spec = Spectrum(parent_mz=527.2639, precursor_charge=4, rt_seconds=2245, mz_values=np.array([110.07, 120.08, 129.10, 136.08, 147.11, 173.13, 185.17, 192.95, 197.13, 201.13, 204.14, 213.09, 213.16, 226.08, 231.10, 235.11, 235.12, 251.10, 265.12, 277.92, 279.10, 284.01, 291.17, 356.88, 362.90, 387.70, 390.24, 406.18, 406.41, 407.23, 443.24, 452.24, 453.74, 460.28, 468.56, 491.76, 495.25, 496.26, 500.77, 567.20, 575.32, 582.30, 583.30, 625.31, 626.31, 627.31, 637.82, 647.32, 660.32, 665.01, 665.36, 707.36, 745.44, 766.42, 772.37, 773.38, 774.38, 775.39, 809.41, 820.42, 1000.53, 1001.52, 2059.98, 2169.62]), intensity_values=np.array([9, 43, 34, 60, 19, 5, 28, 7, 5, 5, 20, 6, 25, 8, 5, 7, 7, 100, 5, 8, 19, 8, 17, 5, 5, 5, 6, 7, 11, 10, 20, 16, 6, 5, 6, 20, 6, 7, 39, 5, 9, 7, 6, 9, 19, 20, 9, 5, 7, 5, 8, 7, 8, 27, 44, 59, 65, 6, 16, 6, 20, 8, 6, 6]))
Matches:
1. IVETQNEEYPHTFQVSGK | high, 99%
Chemical formula: C93H140N24O32
Calculated mass: 2105.0065 Da
Matched intensity: 42%
Bonds covered: 10 of 17
Species: Homo sapiens
Peak labels:
  110.07 H immonium
  120.08 F immonium
  129.10 y1-H2O+
  136.08 Y immonium
  147.11 y1+
  185.17 a2+
  204.14 y2+
  213.16 b2+
  291.17 y3+
  390.24 y4+
  443.24 y8-H2O++
  452.24 y8++
  491.76 y9-H2O++
  500.77 y9++
  582.30 y10++
  637.82 y11-H2O++
  665.36 y6+
  766.42 y7+
  1000.53 y9+

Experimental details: The sample was sourced from Homo sapiens. Protein digestion was performed with trypsin. Peptide fragmentation: HCD.